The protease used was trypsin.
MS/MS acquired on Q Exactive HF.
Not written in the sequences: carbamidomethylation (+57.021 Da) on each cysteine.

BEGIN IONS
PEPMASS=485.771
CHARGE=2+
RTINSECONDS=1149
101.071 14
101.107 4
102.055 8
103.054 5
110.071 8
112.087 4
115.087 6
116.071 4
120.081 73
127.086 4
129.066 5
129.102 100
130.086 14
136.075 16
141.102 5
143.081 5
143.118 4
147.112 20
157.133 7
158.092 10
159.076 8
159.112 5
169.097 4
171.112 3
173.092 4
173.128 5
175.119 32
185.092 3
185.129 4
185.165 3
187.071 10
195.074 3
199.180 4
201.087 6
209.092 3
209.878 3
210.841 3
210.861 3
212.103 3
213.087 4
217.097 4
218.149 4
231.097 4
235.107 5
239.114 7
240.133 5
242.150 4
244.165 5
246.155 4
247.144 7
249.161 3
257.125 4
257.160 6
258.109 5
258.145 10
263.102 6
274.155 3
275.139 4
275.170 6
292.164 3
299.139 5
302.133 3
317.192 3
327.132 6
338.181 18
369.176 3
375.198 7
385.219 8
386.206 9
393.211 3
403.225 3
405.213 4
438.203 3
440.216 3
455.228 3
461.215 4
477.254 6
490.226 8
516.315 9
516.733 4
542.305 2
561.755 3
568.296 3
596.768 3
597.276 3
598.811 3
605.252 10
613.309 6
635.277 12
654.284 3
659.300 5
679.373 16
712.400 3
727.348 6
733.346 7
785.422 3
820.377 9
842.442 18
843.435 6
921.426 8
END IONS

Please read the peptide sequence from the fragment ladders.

The precursor m/z of 485.771 at charge 2+ translates to a neutral mass of 969.527 Da.

y series, reading in from the C-terminus, initial value water plus a proton (19.018):
y1 147.112: +128.094 = K
y2 218.149: +71.037 = A
y3 275.170: +57.021 = G
y4 403.225: +128.055 = Q
y5 516.315: +113.090 = L/I
y6 679.373: +163.058 = Y
y7 842.442: +163.069 = Y
The last y ion falls 128.09 short of MH+, which corresponds to K

b series, reading in from the N-terminus, initial value a proton (1.007):
b2 292.164: +291.157 = tentatively K + Y, order unknown
b3 455.228: +163.064 = Y

The peptide that matches is KYYLQGAK, with a calculated mass of 969.528 Da. The mass differences alone cannot distinguish L from I.

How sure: 99%
Interpreted peaks: 129.102 is y1-H2O, 147.112 is y1, 842.442 is y7, 136.075 is immonium Y, 679.373 is y6, 101.071 is immonium Q, 130.086 is y1-NH3, 258.145 is y3-NH3, 386.206 is y4-NH3, 516.315 is y5, 385.219 is y4-H2O, 257.160 is y3-H2O, 477.254 is parent-NH3^2, 275.170 is y3, 101.107 is a1, 218.149 is y2, 275.139 is b2-NH3, 403.225 is y4, 455.228 is b3, 274.155 is b2-H2O, 292.164 is b2, 438.203 is b3-NH3